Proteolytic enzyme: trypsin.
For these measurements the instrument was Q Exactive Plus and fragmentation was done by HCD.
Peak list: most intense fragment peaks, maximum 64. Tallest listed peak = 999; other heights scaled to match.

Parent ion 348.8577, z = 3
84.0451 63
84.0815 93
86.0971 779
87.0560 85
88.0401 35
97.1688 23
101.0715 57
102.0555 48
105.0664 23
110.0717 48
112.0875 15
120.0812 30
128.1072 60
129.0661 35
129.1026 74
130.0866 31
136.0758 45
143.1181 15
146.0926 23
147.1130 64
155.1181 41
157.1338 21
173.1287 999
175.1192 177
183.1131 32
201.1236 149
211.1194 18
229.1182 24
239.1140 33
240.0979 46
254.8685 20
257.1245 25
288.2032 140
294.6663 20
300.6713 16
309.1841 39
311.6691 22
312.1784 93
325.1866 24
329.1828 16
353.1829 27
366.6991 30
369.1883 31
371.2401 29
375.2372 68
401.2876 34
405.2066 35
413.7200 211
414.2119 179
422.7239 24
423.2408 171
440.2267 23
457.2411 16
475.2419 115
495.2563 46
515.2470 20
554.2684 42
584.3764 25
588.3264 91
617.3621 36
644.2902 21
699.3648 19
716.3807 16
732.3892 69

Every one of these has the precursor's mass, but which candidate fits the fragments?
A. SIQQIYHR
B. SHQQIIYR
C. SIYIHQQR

Answer: A

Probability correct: 99%
Annotated peaks: 175.12 y1, 312.18 y2, 475.24 y3, 588.33 y4, 294.67 y4++, 716.38 y5, 422.72 y6++, 201.12 b2, 329.18 b3, 457.24 b4, 699.36 y5-NH3, 414.21 y6-NH3++, 183.11 b2-H2O, 173.13 a2, 257.12 int QQ, 84.05 imm. Q-NH3, 86.10 imm. L/I, 101.07 imm. Q, 110.07 imm. H, 112.09 imm. R-NH3, 136.08 imm. Y